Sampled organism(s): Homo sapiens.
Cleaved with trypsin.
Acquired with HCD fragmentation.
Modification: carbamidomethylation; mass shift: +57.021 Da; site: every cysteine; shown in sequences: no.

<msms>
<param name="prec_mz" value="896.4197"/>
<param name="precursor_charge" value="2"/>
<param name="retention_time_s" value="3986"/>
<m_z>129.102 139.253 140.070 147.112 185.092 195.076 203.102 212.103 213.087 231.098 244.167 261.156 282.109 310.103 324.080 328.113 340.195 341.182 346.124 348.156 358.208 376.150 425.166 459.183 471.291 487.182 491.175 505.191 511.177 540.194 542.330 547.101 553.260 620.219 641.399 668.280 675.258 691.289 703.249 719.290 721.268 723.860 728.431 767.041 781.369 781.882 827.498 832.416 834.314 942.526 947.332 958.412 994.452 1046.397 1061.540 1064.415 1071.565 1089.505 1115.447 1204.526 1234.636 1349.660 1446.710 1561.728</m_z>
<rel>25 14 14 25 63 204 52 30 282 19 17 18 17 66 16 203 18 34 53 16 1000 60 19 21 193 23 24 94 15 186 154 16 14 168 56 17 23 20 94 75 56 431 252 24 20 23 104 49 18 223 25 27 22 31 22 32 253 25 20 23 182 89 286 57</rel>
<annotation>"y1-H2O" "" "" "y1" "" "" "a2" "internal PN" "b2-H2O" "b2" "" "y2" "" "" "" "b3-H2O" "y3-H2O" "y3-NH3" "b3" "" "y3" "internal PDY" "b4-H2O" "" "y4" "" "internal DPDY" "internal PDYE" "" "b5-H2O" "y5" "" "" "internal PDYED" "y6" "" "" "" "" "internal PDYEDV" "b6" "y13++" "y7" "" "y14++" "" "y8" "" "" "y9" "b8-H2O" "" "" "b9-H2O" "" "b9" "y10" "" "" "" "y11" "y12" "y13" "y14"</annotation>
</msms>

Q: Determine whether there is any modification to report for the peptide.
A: No reportable modification.

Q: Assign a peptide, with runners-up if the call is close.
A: ETDPDYEDVSVALPNK
How sure: 99%

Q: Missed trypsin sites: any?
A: Missed sites: 0.

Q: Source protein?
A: YEATS domain-containing protein 2 (YEATS2, Q9ULM3), residues 10 to 25.

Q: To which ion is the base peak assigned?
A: m/z 358.208: y3, the last 3 residues (PNK), charge 1+.

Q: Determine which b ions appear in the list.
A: b2, b3, b6 and b9.